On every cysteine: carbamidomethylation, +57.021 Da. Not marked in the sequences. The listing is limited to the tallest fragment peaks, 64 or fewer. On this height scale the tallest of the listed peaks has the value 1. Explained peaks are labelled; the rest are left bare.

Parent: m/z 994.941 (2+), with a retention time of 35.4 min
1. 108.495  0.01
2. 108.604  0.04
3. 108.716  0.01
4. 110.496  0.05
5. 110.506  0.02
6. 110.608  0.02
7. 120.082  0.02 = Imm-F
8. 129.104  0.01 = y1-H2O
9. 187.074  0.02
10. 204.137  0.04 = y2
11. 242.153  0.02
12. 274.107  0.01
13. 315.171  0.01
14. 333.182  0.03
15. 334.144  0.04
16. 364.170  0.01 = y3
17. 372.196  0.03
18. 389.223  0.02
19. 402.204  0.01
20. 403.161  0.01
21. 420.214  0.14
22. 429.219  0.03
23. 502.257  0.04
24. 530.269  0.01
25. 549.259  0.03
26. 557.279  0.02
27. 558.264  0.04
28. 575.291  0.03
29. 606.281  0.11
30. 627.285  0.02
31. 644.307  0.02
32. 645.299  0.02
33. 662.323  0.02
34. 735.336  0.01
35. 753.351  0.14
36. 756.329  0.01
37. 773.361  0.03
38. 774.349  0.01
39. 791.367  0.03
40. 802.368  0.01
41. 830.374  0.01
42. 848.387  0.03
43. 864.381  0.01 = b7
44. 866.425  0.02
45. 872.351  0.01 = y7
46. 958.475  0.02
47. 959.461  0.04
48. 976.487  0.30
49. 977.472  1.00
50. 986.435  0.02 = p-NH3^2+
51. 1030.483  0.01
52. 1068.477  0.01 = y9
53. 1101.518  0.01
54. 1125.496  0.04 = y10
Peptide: FNDEETKGPVNCSFCGK
Match confidence: high, 90%
PTMs: only the fixed ones
Molecular formula: C83H125N23O30S2
Share of listed intensity explained: 7%
Precursor neutral mass: 1987.867 Da

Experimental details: Conditions of this sample: material: bacterial cells; medium: meat simulation medium; time: exponential growth phase. Proteins were proteolysed with trypsin. The mass spectrometer used was Q Exactive HF-X, with HCD as the fragmentation method.